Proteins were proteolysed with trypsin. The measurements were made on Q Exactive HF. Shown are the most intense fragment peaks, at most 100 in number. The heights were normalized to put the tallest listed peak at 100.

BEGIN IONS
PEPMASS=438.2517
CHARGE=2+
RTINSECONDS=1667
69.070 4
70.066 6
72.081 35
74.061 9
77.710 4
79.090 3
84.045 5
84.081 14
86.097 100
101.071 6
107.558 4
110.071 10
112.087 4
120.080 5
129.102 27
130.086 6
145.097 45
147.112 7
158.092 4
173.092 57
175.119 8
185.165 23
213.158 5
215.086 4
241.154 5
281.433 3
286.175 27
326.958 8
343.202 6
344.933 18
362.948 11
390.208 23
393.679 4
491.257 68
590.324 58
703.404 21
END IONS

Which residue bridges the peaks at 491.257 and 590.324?
A gap of 99.067 fits valine (V), residue mass 99.068.

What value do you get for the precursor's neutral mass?
Mass (neutral) 874.489 Da, computed as (m/z − 1.00728) × 2.

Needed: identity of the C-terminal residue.
R = arginine.

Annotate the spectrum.
175.119: y1 +R | 390.208: y4 +GAS | 491.257: y5 +T | 590.324: y6 +V | 703.404: y7 +I | 173.092: b2 +TA | 286.175: b3 +I | 158.092: y1-NH3 | 343.202: y7-H2O²⁺ | 74.061: a1 | 145.097: a2 | 185.165: internal-IV-CO | 213.158: internal-IV | 72.081: imm V | 86.097: imm L/I | 112.087: imm R-NH3

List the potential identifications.
TAIVTGASR
Est. probability: 99%
Next best: none found

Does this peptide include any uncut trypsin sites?
None were missed.

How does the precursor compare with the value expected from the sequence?
Calculated m/z: 438.2509; error: +1.8 ppm.

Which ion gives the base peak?
The peak at m/z 86.097 is the ion imm L/I, which here means the immonium ion of leucine or isoleucine.